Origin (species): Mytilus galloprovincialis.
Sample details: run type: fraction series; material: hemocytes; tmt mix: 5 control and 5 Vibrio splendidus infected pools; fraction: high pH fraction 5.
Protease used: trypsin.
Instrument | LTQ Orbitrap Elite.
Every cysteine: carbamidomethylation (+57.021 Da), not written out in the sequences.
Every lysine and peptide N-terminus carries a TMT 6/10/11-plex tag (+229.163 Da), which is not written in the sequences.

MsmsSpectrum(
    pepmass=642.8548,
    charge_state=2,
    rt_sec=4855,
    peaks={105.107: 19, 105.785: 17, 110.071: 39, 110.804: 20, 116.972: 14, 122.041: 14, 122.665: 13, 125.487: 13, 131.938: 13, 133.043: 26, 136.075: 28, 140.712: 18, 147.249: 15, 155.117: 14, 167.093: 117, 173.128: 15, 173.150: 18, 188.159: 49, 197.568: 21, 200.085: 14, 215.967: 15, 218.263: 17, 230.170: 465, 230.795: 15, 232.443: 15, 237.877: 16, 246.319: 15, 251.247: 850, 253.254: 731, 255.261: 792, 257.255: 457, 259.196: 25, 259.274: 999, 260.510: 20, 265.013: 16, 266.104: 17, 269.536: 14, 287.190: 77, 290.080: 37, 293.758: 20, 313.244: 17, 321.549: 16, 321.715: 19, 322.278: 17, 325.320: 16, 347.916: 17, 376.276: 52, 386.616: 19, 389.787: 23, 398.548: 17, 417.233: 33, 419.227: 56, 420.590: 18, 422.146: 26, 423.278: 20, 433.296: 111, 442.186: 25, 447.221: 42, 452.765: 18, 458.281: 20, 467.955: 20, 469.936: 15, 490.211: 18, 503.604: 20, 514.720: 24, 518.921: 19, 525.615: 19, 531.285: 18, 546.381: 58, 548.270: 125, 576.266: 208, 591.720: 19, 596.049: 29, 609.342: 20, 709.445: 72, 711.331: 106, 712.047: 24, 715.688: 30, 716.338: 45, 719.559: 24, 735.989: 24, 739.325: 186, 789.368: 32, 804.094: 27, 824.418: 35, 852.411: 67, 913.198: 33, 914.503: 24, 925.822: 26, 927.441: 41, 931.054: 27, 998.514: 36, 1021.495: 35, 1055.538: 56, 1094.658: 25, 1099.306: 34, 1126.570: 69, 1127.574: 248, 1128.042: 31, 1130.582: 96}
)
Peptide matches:
#1 GCEYLGK | 90%
Mods: only the fixed ones; Chemical formula: C51[13C]8H95N11[15N]2O16S; Calculated monoisotopic mass: 1283.6950 Da; Cleavages seen: 6 of 6; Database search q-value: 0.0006; Protein's organism: Mytilus galloprovincialis; Order not fixed by the main ion series: none
Peaks accounted for: y(1)+ at 376.276, y(2)+ at 433.296, y(3)+ at 546.381, y(4)+ at 709.445, y(6)+ at 998.514, b(1)+ at 287.190, b(2)+ at 447.221, b(3)+ at 576.266, b(4)+ at 739.325, b(5)+ at 852.411, a(1)+ at 259.196, a(2)+ at 419.227, a(3)+ at 548.270, a(4)+ at 711.331, a(5)+ at 824.418, imm C(cam) at 133.043, imm Y at 136.075, intact tag at 230.170